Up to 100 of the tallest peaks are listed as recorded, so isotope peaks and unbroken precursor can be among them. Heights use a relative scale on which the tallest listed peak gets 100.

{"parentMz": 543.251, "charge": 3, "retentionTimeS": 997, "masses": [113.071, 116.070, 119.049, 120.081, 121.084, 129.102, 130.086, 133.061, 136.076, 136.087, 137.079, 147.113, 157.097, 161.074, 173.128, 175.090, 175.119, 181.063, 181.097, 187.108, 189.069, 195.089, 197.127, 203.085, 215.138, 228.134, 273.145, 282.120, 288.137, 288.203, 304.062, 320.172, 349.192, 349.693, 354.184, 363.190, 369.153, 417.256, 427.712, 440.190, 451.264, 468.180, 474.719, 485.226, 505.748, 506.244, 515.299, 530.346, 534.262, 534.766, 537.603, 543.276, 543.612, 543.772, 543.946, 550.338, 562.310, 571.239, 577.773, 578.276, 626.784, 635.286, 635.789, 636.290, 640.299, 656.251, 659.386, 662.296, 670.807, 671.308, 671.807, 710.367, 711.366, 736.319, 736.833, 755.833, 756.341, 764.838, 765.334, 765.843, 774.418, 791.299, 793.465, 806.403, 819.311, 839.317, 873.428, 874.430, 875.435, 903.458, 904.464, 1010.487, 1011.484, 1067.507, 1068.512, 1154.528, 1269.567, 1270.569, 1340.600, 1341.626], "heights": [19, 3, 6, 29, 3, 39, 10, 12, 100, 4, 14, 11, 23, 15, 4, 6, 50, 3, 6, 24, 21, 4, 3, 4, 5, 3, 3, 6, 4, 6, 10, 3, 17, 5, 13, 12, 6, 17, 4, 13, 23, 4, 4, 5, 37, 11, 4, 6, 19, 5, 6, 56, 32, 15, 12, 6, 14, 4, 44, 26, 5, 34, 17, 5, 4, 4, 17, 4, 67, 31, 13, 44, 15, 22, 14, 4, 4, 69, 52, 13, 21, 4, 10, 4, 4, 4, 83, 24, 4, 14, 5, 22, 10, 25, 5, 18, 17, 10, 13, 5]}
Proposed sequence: VGMADSGHYC(+57.02)VYIR
Certainty: 99%
Modifications: carbamidomethylation on C10
Molecular formula: C70H106N20O21S2
Matched intensity: 66%
Precursor neutral mass: 1626.731 Da
Termini: one end was not made by the enzyme
Fragment ions:
129.102,a2
136.076,Y immonium
137.079,Y immonium M+1
157.097,b2
161.074,internal GM-CO
175.090,internal MA-CO
175.119,y1
189.069,internal GM
195.089,internal GH
203.085,internal MA
282.120,internal SGH
288.137,b3
288.203,y2
369.153,b8-H2O(2+)
451.264,y3
505.748,y7(2+)
534.262,y8(2+)
534.766,y8(2+) M+1
550.338,y4
577.773,y9(2+)
578.276,y9(2+) M+1
635.286,y10(2+)
635.789,y10(2+) M+1
636.290,y10(2+) M+2
662.296,y11-NH3(2+)
670.807,y11(2+)
671.308,y11(2+) M+1
671.807,y11(2+) M+2
710.367,y5
711.366,y5 M+1
736.319,y12(2+)
755.833,y13-H2O(2+)
756.341,y13-H2O(2+) M+1
764.838,y13(2+)
765.334,y13(2+) M+1
873.428,y6
874.430,y6 M+1
875.435,y6 M+2
1010.487,y7
1011.484,y7 M+1
1067.507,y8
1068.512,y8 M+1
1154.528,y9
1269.567,y10
1270.569,y10 M+1
1340.600,y11

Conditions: organism=Homo sapiens. Experimental condition: strain: HEK293T; material: cells (immunoprecipitate gel band); extract: anti-FLAG immunoprecipitation. The protein sample was treated with trypsin for digestion. Acquisition: HCD on Q Exactive HF.